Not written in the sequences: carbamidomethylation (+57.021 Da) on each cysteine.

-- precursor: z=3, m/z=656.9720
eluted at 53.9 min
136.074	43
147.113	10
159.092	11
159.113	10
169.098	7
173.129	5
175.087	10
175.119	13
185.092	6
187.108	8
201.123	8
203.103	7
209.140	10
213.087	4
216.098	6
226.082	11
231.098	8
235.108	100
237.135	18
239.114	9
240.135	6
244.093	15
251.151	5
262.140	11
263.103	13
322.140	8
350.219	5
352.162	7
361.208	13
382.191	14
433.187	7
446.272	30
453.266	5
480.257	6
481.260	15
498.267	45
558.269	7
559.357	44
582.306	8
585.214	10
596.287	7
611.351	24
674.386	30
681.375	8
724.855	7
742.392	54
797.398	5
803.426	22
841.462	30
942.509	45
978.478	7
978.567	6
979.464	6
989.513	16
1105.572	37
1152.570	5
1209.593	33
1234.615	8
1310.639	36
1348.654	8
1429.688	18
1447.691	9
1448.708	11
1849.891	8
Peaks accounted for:
  147.11 y1 +K
  262.14 y2 +D
  361.21 y3 +V
  498.27 y4 +H
  611.35 y5 +I
  742.39 y6 +M
  841.46 y7 +V
  942.51 y8 +T
  1105.57 y9 +Y
  1234.62 y10 +E
  1348.65 y11 +N
  263.10 b2 +DF
  480.26 y4-H2O
  235.11 a2
  173.13 int. TV-CO
  201.12 int. TV
  203.10 int. TE-CO
  209.14 int. HV-CO
  213.09 int. TE-H2O
  216.10 int. EN-CO
  226.08 int. EN-H2O
  231.10 int. TE
  237.14 int. HV
  244.09 int. EN
  251.15 int. IH
  350.22 int. IHV
  352.16 int. HVD
  382.19 int. MIH
  481.26 int. VMIH
  136.07 Y immonium
Match: DFQTENEYTVMIHVDK
Assignment confidence: secure, 99%
Chemical formula: C86H129N21O30S
Intensity explained: 57%
Bonds covered: 12 of 15
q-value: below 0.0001
Protein: DUF2259 domain-containing protein (FUT82_07340, A0A0B7GSA4)
Precursor neutral mass: 1967.894 Da
Order not shown by the fragments: D1-F2, Q3-E5
Likely also present: VSAYVHTGYWEDIGTIR, 3+, precursor 656.33. Ions: y1 175.12, b2 187.11, y4 446.27, y5 559.36, y6 674.39, y7 803.43, y9 1152.57, y10 1209.59, y11 1310.64, y12 1447.69

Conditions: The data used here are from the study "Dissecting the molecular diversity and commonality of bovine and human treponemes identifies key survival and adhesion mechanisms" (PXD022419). Sample conditions: organism: Treponema phagedenis; material: cell pellet. Proteolysis: trypsin. Data acquired on Q Exactive.